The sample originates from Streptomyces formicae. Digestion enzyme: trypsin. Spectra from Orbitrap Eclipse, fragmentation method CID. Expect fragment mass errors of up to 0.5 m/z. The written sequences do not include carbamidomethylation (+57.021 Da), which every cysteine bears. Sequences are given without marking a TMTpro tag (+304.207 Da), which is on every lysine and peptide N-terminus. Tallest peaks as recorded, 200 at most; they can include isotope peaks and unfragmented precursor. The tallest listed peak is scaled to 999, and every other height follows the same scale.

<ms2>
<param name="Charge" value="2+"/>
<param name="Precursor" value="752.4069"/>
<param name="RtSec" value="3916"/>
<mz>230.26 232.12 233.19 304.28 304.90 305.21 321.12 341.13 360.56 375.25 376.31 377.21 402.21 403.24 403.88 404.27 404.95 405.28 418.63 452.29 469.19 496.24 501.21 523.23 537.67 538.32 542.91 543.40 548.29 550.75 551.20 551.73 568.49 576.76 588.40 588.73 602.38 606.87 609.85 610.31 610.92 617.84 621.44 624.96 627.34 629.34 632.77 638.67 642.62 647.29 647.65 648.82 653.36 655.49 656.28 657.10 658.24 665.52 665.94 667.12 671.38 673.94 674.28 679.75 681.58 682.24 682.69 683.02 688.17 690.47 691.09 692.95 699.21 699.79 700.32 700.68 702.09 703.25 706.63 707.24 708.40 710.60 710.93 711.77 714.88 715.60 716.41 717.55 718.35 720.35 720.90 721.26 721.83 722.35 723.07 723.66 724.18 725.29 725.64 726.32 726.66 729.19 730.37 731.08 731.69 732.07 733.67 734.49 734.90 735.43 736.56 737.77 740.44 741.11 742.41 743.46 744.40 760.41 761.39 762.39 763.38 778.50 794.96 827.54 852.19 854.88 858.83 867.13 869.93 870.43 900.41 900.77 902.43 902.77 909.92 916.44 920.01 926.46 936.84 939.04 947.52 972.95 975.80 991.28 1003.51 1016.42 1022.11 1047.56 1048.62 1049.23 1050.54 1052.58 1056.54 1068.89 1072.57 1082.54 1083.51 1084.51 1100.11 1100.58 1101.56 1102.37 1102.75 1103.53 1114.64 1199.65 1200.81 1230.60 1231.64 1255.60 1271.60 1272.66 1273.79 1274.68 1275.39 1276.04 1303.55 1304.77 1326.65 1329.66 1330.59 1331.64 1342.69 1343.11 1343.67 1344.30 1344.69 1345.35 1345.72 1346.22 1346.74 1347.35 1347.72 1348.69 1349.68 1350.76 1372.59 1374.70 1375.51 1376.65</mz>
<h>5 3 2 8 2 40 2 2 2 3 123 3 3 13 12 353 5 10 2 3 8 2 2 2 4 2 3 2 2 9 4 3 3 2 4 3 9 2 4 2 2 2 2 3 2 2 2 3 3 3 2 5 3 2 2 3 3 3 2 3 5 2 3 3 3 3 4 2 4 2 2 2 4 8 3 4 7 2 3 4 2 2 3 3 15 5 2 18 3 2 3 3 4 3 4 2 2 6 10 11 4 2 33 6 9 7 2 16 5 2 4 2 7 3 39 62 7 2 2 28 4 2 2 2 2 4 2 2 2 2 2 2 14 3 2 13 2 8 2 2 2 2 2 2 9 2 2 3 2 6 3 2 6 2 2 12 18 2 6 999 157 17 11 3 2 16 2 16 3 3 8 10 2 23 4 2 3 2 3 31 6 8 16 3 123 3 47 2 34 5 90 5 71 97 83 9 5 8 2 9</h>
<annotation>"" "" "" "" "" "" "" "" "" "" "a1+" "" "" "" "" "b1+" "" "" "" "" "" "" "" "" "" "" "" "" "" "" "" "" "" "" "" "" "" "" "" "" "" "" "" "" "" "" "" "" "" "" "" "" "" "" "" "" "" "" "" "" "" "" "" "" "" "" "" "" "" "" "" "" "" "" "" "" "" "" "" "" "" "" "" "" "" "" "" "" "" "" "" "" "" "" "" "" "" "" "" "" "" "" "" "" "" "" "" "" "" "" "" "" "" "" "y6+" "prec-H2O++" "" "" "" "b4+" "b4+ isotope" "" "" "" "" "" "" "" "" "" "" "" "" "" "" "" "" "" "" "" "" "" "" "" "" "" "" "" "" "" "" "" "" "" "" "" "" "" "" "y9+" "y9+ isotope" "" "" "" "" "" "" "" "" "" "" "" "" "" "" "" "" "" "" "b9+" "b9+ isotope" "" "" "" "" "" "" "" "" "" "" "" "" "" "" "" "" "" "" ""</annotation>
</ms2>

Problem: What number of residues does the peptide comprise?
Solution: It has 10 residues.

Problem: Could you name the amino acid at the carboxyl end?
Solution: R (arginine).

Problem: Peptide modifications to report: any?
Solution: None to report.

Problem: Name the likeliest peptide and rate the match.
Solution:
  VPTCPGWQVR [99%]

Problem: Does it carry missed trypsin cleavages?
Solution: Missed cleavages: none.

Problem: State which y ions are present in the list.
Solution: y6 and y9.